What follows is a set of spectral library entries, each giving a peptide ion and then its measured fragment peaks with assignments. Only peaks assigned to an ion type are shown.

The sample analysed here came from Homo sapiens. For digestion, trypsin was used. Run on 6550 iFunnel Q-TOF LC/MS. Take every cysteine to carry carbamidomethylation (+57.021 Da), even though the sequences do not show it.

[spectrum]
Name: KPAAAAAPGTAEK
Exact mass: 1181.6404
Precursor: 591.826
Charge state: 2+
ProductMz | rel. int. | assignment
226.152 | 44 | b2
297.187 | 9 | b3
347.189 | 43 | y3
527.782 | 100 | y12 2+
581.341 | 34 | b7
582.821 | 13 | precursor-H2O 2+
583.325 | 30 | precursor-NH3 2+
673.350 | 32 | y7
886.463 | 48 | y10
957.495 | 11 | y11
1037.528 | 9 | y12-NH3
1054.549 | 61 | y12
Chance of being right: 95%

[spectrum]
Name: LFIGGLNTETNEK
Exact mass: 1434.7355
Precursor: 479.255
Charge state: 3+
ProductMz | rel. int. | assignment
102.055 | 38 | immonium E
129.101 | 22 | y1-H2O
233.165 | 100 | a2
261.156 | 36 | b2
301.640 | 7 | y5-H2O 2+
342.177 | 7 | int(GGLN)
390.195 | 12 | y3
409.184 | 8 | y7-H2O 2+
431.263 | 7 | b4
473.249 | 8 | precursor-H2O 3+
473.581 | 37 | precursor-NH3 3+
488.286 | 11 | b5
491.245 | 29 | y4
522.750 | 10 | y10-H2O 2+
523.237 | 12 | y10-NH3 2+
579.293 | 65 | y11-H2O 2+
620.286 | 29 | y5
721.330 | 14 | y6
Chance of being right: 99%

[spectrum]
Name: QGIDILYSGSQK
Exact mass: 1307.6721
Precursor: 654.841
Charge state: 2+
ProductMz | rel. int. | assignment
101.071 | 20 | a1
129.102 | 26 | y1-H2O
136.075 | 36 | immonium Y
277.153 | 11 | int(LY)
282.143 | 35 | b3-NH3
299.171 | 54 | b3
396.187 | 17 | b4-H2O
397.167 | 51 | b4-NH3
419.223 | 13 | y4
506.250 | 20 | y5
509.267 | 9 | b5-H2O
510.252 | 60 | b5-NH3
623.332 | 12 | b6-NH3
645.838 | 100 | precursor-H2O 2+
669.317 | 91 | y6
782.404 | 72 | y7
895.493 | 13 | y8
1010.510 | 30 | y9
1144.557 | 15 | b11-H2O
Chance of being right: 99%